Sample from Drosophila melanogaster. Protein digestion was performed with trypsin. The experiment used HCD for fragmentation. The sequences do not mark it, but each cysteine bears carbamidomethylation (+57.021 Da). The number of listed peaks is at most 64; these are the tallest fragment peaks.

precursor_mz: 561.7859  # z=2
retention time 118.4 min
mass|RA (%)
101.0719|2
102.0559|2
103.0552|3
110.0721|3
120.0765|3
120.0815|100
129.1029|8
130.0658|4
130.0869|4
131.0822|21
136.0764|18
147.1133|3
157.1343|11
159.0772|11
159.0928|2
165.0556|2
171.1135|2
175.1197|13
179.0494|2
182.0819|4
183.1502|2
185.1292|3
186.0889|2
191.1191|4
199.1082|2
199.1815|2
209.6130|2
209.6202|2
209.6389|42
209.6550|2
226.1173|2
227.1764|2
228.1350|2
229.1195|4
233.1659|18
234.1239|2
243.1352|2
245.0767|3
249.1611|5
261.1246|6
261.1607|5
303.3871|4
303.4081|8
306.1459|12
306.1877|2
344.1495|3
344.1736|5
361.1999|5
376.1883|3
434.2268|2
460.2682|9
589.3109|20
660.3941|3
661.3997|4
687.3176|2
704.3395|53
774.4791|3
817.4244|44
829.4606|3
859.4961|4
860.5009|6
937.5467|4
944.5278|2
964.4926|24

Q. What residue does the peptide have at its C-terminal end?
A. Arginine (R)

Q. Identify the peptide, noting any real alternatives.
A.
  SAFLDEVWR, probability 0.99

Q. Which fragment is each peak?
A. [(102.0559, "imm E"), (120.0815, "imm F"), (131.0822, "a2"), (159.0772, "b2"), (159.0928, "imm W"), (175.1197, "y1"), (229.1195, "internal LD"), (233.1659, "internal FL-CO"), (245.0767, "internal DE"), (261.1607, "internal FL"), (306.1459, "b3"), (344.1495, "internal DEV"), (344.1736, "y2-NH3"), (361.1999, "y2"), (376.1883, "internal FLD"), (460.2682, "y3"), (589.3109, "y4"), (687.3176, "y5-NH3"), (704.3395, "y5"), (817.4244, "y6"), (964.4926, "y7")]

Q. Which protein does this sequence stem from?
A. valine--tRNA ligase (ValRS-m, Q9VSR7), residues 148 to 156.

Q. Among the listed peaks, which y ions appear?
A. y1, y2, y3, y4, y5, y6 and y7.

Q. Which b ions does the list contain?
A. b2 and b3.

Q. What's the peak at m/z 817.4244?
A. m/z 817.4244 is assigned as y6, that is, the last 6 residues (LDEVWR), charge 1+.